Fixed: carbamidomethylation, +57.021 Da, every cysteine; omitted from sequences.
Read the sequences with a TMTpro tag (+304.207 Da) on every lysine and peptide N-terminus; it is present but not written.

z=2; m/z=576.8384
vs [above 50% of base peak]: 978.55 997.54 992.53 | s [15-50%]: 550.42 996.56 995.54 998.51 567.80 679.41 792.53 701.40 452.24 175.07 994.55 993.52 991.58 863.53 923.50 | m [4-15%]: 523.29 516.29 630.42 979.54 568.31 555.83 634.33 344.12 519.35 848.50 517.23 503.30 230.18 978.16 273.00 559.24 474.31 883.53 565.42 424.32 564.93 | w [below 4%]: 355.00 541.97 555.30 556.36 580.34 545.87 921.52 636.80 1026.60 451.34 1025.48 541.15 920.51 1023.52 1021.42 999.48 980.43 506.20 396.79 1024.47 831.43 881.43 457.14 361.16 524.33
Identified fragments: b7 (978.55), precursor-18^2 (567.80), b4 (679.41), b5 (792.53), y7 (701.40), b1 (452.24), y1 (175.07), b6 (863.53), b2 (523.29), y6 (630.42), b7 13C (979.54), y3-17 (344.12), y4 (474.31), a1 (424.32), y5-18 (555.30), b3 (580.34), y4-17 (457.14), y3 (361.16), b2 13C (524.33)
Rank 1: FAGVLADR (95%)
Mods: only the fixed ones | Formula: C46[13C]7H86N12[15N]2O14 | Theoretical neutral mass: 1151.6623 Da | Precursor error: -0.1 ppm | Measured neutral mass: 1151.662 Da

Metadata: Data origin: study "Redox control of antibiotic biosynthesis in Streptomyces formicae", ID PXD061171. Species: Streptomyces formicae. Protease: trypsin. Instrument: Orbitrap Eclipse, CID. Fragments were measured at unit resolution, so match them within 0.5 m/z.